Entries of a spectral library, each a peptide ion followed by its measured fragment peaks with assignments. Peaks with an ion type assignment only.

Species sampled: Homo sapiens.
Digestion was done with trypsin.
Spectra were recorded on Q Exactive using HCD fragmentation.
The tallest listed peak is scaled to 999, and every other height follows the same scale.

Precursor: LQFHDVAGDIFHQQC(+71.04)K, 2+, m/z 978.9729
225.123 139 b2-NH3
242.149 678 b2
253.092 142 int(HD)
257.139 114 int(FH-CO)
285.132 140 int(FH)
321.157 459 y2
389.215 169 b3
400.157 190 int(FHD)
431.204 102 y3-H2O
432.189 131 y3-NH3
449.214 299 y3
498.278 215 a4
526.276 443 b4
559.266 101 y4-H2O
560.246 201 y4-NH3
577.272 414 y4
641.302 693 b5
712.370 139 a6
714.333 563 y5
740.368 683 b6
754.861 185 b13(2+)
784.861 749 y13(2+)
811.406 575 b7
818.891 219 b14(2+)
849.882 92 y14-NH3(2+)
858.396 999 y14(2+)
861.394 452 y6
868.422 144 b8
905.911 293 b15(2+)
913.916 193 y15-NH3(2+)
969.964 483 p-H2O(2+)
970.459 780 p-NH3(2+)
974.485 416 y7
983.457 639 b9
1089.513 125 y8
1096.540 467 b10
1146.528 760 y9
1217.566 925 y10
1243.603 407 b11
1316.634 568 y11
1380.674 402 b12
1431.667 711 y12
1508.720 185 b13
1568.713 212 y13
1636.788 183 b14
1715.771 237 y14
How sure: fairly high, 90%

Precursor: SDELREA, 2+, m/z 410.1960
60.045 575 a1
84.045 85 immonium E-H2O
86.097 411 immonium L/I
88.040 75 immonium D
90.055 80 y1
102.055 215 immonium E
175.071 547 a2
185.055 34 b2-H2O
201.085 65 y2-H2O
203.065 653 b2
217.082 50 int(DE-CO)
245.076 75 int(DE)
314.097 43 b3-H2O
332.106 92 b3
358.174 36 y3-NH3
375.198 274 y3
488.281 576 y4
528.278 30 int(ELRE)
599.312 154 y5-H2O
601.295 43 b5
617.323 999 y5
714.340 27 y6-H2O
732.348 286 y6
How sure: high, 99%